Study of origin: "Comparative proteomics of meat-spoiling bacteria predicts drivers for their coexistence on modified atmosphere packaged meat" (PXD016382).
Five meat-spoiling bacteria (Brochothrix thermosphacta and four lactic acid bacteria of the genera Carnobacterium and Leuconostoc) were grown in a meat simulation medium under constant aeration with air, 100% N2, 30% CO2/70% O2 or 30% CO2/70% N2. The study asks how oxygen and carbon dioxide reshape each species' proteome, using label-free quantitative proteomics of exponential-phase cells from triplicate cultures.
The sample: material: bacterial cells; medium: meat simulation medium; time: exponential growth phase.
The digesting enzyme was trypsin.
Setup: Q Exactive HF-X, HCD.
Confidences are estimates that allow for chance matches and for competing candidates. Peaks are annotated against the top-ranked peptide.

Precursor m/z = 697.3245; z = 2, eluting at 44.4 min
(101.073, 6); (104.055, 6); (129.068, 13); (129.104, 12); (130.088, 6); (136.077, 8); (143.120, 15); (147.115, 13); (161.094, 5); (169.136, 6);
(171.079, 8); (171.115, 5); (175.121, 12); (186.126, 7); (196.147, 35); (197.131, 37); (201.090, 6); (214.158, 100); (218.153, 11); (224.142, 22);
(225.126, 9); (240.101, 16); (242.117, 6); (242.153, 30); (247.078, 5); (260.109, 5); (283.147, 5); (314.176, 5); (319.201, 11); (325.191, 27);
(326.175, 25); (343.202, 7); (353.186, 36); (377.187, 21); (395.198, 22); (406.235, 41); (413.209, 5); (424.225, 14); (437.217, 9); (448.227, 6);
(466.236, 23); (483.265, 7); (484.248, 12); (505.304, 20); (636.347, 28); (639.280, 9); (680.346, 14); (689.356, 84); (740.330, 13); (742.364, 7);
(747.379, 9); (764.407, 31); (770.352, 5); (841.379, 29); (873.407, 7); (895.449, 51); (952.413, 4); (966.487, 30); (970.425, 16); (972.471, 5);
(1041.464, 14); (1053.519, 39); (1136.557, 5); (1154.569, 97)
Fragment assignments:
| m/z | ion |
|---|---|
| 175.121 | y1 +R |
| 437.217 | y3 +FD |
| 639.280 | y5 +SD |
| 740.330 | y6 +T |
| 841.379 | y7 +T |
| 970.425 | y8 +E |
| 1041.464 | y9 +A |
| 240.101 | b2 +[Gln->pyro-Glu]-QQ |
| 353.186 | b3 +I |
| 424.225 | b4 +A |
| 952.413 | y8-H2O |
| 325.191 | a3 |
| 101.073 | Q immonium |
Sequences that fit: {"[Gln->pyro-Glu]-QQIAETTSDFDR": "99%"}
Modifications: cyclisation to pyroglutamate on the N-terminus; Explained intensity: 17%; Cleavages seen: 8 of 11